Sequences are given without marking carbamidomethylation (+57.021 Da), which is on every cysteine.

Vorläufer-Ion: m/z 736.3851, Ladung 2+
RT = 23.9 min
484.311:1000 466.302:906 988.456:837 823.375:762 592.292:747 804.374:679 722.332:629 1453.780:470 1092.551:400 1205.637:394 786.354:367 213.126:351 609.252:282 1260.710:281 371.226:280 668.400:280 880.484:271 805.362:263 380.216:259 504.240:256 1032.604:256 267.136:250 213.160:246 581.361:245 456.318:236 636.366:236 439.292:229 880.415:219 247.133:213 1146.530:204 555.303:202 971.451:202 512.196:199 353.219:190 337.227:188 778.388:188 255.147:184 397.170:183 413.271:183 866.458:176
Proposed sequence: VLISAPSPDPDLTF
Confidence in the match: firm
Modified residues: none; Theoretical neutral mass: 1470.7606 Da; Precursor mass error: -3.4 ppm; Backbone bonds with an ion: 9 of 13; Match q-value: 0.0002; Source protein: Glyceraldehyde-3-phosphate dehydrogenase (Amuc_1417, B2UKW7); Order not fixed by the main ion series: V1-L2, P8-D9, P10-D11, T13-F14
What each peak is:
213.160: b2
267.136: y2
380.216: y3
397.170: int(PSPD)
413.271: b4
456.318: a5
466.302: b5-H2O
484.311: b5
581.361: b6
592.292: y5
609.252: int(PSPDPD)
668.400: b7
786.354: y7-H2O
804.374: y7
880.484: b9
988.456: y9
1092.551: b11
1146.530: y11
1205.637: b12

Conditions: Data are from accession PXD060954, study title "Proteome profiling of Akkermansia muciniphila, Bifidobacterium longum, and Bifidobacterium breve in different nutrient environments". The material is from Akkermansia muciniphila ATCC BAA-835. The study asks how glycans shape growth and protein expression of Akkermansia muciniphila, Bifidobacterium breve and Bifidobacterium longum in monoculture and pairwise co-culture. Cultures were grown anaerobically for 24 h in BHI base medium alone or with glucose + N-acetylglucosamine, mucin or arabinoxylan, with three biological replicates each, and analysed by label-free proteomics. Cell pellets lysed in 8 M urea, reduced, FASP alkylation and trypsin digestion, C18 ZipTip desalting; nanoElute C18 (25 cm Aurora) separation on a timsTOF Pro in positive DDA-PASEF mode; spectral counting (NSAF) quantification. Sample conditions: strain: ATCC BAA-835; treatment: monoculture; medium: BHI base medium; material: cell pellet; time: 24 h. The protein sample was treated with trypsin for digestion. Mass spectrometer: timsTOF Pro.